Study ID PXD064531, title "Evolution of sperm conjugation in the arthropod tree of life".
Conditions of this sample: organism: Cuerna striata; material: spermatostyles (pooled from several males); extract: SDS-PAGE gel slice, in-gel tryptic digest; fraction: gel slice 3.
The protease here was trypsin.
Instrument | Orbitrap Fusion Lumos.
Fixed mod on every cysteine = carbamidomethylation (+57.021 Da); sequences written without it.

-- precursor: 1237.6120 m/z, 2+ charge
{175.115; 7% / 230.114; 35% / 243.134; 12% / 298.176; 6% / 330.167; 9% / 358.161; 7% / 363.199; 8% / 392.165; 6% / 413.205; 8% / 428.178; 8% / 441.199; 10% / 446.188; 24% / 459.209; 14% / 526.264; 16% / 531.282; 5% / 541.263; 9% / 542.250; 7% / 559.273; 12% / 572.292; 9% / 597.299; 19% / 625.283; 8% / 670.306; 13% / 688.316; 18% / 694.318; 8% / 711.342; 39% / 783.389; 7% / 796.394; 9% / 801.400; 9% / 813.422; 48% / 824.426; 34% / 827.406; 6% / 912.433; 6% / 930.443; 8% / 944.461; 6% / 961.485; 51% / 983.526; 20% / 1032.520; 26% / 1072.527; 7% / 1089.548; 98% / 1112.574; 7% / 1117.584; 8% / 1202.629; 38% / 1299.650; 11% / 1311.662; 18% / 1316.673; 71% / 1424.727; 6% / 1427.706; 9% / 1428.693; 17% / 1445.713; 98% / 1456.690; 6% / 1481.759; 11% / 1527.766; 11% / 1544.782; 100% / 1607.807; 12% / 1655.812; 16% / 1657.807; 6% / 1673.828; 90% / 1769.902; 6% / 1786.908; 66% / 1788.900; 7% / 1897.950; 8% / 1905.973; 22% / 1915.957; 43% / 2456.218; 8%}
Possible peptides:
- TQTDLELEVENLGAHLNAYTSR (prob. 0.99)
PTMs: none | Theoretical neutral mass: 2473.2085 Da | Precursor mass error: +0.4 ppm | Share of listed intensity explained: 81% | Cleavages seen: 18 of 21 | Protein match: Mitochondrial-processing peptidase subunit beta (g.26414, A0A1B6GLP2) | Location: 100-121 | Measured neutral mass: 2473.209 Da | Order taken from the database: T1-Q2, T20-R22
Fragment assignments: b2 at 230.114 | int LE at 243.134 | int TDL at 330.167 | int DLE at 358.161 | y3 at 363.199 | b4-H2O at 428.178 | b4 at 446.188 | int TDLE at 459.209 | y4 at 526.264 | b5-H2O at 541.263 | b5-NH3 at 542.250 | b5 at 559.273 | y5 at 597.299 | b6-H2O at 670.306 | b6 at 688.316 | y6-NH3 at 694.318 | y6 at 711.342 | b7-H2O at 783.389 | b7 at 801.400 | y7 at 824.426 | b8-H2O at 912.433 | b8 at 930.443 | y8-NH3 at 944.461 | y8 at 961.485 | y9 at 1032.520 | y19^2 at 1072.527 | y10 at 1089.548 | y11 at 1202.629 | y12-NH3 at 1299.650 | y12 at 1316.673 | y13-H2O at 1427.706 | y13-NH3 at 1428.693 | y13 at 1445.713 | y14-NH3 at 1527.766 | y14 at 1544.782 | y15-H2O at 1655.812 | y15 at 1673.828 | y16 at 1786.908 | y17-H2O at 1897.950 | y17 at 1915.957